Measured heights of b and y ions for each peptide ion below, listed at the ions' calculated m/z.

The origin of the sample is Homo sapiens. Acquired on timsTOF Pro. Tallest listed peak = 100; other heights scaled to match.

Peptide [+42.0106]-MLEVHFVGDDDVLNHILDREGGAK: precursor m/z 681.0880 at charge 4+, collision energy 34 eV
218.150	8	y2
605.320	88	y11^2
617.337	54	y6
652.312	66	b5
661.862	55	y12^2
711.397	78	y13^2
732.363	38	y7
768.910	64	y14^2
845.448	71	y8
898.449	66	b7
958.532	71	y9
961.982	72	y18^2
1035.516	100	y19^2
1095.591	84	y10
1300.551	50	b11

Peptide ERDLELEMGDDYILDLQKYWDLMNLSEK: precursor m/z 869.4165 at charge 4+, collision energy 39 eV
590.314	62	y5
643.305	62	b5
649.808	6	y10^2
652.277	100	b11^2
721.355	51	y6
756.389	45	b6
885.431	29	b7
891.940	42	y14^2
948.482	56	y15^2
949.466	68	y8
1005.024	48	y16^2
1016.472	20	b8
1086.556	43	y17^2
1230.094	67	y20^2
1303.547	43	b11
1466.610	6	b12

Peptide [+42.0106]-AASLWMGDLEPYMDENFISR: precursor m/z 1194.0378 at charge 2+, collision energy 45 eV
262.151	79	y2
385.208	62	b4
522.303	56	y4
571.287	87	b5
702.328	100	b6
759.349	72	b7
765.389	28	y6
874.376	41	b8
880.416	61	y7
987.460	71	b9
1011.456	66	y8
1116.503	23	b10
1271.573	56	y10
1400.615	55	y11
1513.699	57	y12
1685.748	27	y14

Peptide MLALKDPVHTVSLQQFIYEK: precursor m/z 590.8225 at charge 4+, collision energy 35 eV
245.132	81	b2
276.155	58	y2
316.169	60	b3
439.219	62	y3
552.303	55	y4
553.805	76	b10^2
603.339	63	b11^2
646.855	36	b12^2
672.375	72	b6
699.371	55	y5
827.430	66	y6
868.496	39	b8
1005.555	100	b9
1254.673	52	y10

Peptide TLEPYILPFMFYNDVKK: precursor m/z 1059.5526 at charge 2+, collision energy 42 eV
344.182	60	b3
489.303	100	y4
604.298	44	b5
717.382	70	b6
830.466	89	b7
1191.587	9	y9
1288.639	42	y10
1401.724	62	y11
1514.808	9	y12

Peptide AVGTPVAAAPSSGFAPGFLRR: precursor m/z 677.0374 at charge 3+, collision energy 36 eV
329.182	17	b4
373.227	51	y6^2
408.746	54	y7^2
646.349	100	y12^2
681.867	92	y13^2
717.386	80	y14^2
745.447	42	y6
752.905	8	y15^2
802.439	68	y16^2
850.965	87	y17^2
930.000	77	y19^2
1291.691	68	y12

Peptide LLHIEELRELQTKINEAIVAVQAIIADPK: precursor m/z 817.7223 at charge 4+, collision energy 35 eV
430.230	41	y4
477.785	57	y9^2
543.314	41	y5
656.398	26	y6
727.435	100	y7
735.404	26	b6
738.414	35	b12^2
802.462	54	b13^2
848.488	44	b7
855.493	41	y8
916.025	41	b15^2
954.562	39	y9
980.547	35	b16^2
1016.065	39	b17^2
1025.599	32	y10
1068.125	43	y20^2
1072.607	22	b18^2
1124.667	37	y11

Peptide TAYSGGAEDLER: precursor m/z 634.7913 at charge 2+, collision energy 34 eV
417.246	75	y3
480.209	65	b5
532.273	43	y4
661.315	75	y5
732.352	37	y6
789.374	65	y7
846.395	29	y8
933.427	100	y9
1096.491	98	y10

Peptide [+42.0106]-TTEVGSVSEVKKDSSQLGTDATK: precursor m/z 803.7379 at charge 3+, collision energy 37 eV
374.156	85	b3
473.224	83	b4
535.272	43	y5
592.294	49	y6
617.278	53	b6
705.378	42	y7
716.346	42	b7
739.396	8	y14^2
803.378	10	b8
803.918	65	y15^2
847.434	62	y16^2
920.468	70	y9
940.484	70	y18^2
968.995	63	y19^2
1018.529	74	y20^2
1083.050	100	y21^2
1122.527	34	y11
1133.574	25	y22^2

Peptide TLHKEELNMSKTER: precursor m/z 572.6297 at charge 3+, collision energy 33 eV
352.198	48	b3
376.192	59	y6^2
433.213	55	y7^2
533.304	56	y4
554.277	66	y9^2
609.336	66	b5
620.336	100	y5
682.846	27	y11^2
738.378	25	b6
751.375	70	y12^2
751.377	62	y6
851.462	34	b7
865.420	37	y7
965.505	30	b8
1107.546	26	y9
1236.589	63	y10
1614.827	5	y13

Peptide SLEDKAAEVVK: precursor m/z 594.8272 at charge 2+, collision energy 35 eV
246.181	52	y2
330.166	62	b3
345.250	22	y3
474.292	28	y4
545.329	92	y5
573.288	48	b5
616.366	34	y6
644.325	69	b6
715.362	52	b7
744.461	35	y7
844.405	55	b8
859.488	55	y8
943.473	35	b9
988.531	100	y9
1101.615	24	y10